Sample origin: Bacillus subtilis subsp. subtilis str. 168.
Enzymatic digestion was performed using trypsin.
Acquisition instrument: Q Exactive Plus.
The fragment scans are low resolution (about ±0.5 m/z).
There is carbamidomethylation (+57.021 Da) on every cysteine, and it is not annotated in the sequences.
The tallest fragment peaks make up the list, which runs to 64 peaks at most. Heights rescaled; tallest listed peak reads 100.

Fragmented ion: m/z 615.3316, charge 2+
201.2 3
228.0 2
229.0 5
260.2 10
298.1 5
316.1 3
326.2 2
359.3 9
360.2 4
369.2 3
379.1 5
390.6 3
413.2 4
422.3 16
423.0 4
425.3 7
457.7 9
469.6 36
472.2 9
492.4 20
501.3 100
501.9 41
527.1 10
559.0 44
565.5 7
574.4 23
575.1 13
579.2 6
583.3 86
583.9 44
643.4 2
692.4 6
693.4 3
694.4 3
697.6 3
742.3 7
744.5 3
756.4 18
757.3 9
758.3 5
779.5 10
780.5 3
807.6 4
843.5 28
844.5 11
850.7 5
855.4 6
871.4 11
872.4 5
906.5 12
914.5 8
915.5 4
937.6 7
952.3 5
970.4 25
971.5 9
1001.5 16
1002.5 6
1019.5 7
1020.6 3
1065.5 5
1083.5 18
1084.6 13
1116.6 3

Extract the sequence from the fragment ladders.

Converting the precursor at m/z 615.3316 (2+) to neutral mass gives 1228.649 Da.

y-ion series, C-terminus onward, starting at 19.018 (water plus a proton):
y2 260.2: +241.2 = tentatively K/Q + L/I, order unknown
y3 359.3: +99.1 = V
y4 472.2: +112.9 = L/I
y6 756.4: +284.2 = tentatively F + H, or H + M(+15.99), or K/Q + R, order unknown
y7 843.5: +87.1 = S
y8 914.5: +71.0 = A
y9 1001.5: +87.0 = S
y10 1116.6: +115.1 = D
Beyond the last y ion, up to the whole peptide (MH+): 113.1 = L/I

From the N-terminus, the b series, with one proton (1.007) as its origin:
b2 229.0: +228.0 = tentatively D + L/I, or E + V, or M + P, or N + N, order unknown
b3 316.1: +87.1 = S
b(n) 758.3: +442.2 = a gap, not read here
b(n) 871.4: +113.1 = L/I
b(n) 970.4: +99.0 = V
b(n) 1083.5: +113.1 = L/I
From the last b ion up to MH+ less water: 128.1 = K/Q

These singly charged ions give only part of the sequence: LDSAS[gap 284.2]LVL(K/Q). Mass does not tell L from I, so L stands for either.

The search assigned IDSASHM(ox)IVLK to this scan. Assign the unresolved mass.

284.2 Da is HM(ox), whose residues add up to 284.094.
Whole peptide: calculated 1228.649 Da, measured 1228.649.

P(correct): 99%
Fragment annotation:
* 201.2 = a2
* 229.0 = b2
* 260.2 = y2
* 298.1 = b3-H2O
* 316.1 = b3
* 359.3 = y3
* 369.2 = b4-H2O
* 422.3 = y7 2+
* 457.7 = y8 2+
* 472.2 = y4
* 492.4 = y9-H2O 2+
* 501.3 = y9 2+
* 559.0 = y10 2+
* 756.4 = y6
* 757.3 = y6 iso1
* 758.3 = b7
* 843.5 = y7
* 844.5 = y7 iso1
* 871.4 = b8
* 872.4 = b8 iso1
* 914.5 = y8
* 915.5 = y8 iso1
* 970.4 = b9
* 971.5 = b9 iso1
* 1001.5 = y9
* 1002.5 = y9 iso1
* 1065.5 = b10-H2O
* 1083.5 = b10
* 1084.6 = b10 iso1
* 1116.6 = y10